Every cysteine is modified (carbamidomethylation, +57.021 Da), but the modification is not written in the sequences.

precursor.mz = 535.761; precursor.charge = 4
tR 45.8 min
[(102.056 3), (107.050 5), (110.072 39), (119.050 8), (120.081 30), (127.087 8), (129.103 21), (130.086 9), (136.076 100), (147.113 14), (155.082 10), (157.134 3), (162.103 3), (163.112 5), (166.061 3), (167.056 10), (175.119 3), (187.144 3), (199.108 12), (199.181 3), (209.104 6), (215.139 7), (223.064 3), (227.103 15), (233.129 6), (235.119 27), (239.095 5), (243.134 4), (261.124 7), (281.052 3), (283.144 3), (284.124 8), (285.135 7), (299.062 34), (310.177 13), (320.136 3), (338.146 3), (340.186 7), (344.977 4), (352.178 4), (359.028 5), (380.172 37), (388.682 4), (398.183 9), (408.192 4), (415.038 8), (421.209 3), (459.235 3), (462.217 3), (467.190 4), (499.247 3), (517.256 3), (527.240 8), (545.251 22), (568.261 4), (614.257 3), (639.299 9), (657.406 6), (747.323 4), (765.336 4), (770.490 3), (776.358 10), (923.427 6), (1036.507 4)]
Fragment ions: 147.11 y1 +K; 310.18 y2 +Y; 568.26 y4 +EE; 639.30 y5 +A; 776.36 y6 +H; 388.68 y6++; 923.43 y7 +F; 462.22 y7++; 1036.51 y8 +L; 459.24 y11+++ +PEL; 235.12 b2 +HP; 398.18 b3 +Y; 545.25 b4 +F; 765.34 b6 +YG; 129.10 y1-H2O; 130.09 y1-NH3; 421.21 y3-H2O; 380.17 b3-H2O; 527.24 b4-H2O; 747.32 b6-H2O; 517.26 a4; 127.09 internal GP-CO; 155.08 internal GP; 199.11 internal PE-CO; 209.10 internal HA; 215.14 internal EL-CO; 227.10 internal PE; 233.13 internal PY-CO; 243.13 internal EL; 261.12 internal PY; 284.12 internal GPE; 285.14 internal FH; 320.14 internal HAE-H2O; 338.15 internal HAE; 340.19 internal PEL; 408.19 internal PYF; 467.19 internal HAEE; 102.06 immonium E; 110.07 immonium H; 120.08 immonium F; 136.08 immonium Y
Potential peptides: {"HPYFYGPELLFHAEEYK": "99%"}
Mods: none; Chemical formula: C105H138N22O27; Taxon: Equus caballus; Precursor neutral mass: 2139.015 Da; Stretches of unproven order: H1-P2, Y5-G6, P7-L9

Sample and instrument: Organism(s): Equus caballus. The sample: material: synovial fluid; extract: native (no depletion). Proteolytic enzyme: trypsin. Instrument for these spectra: Q Exactive.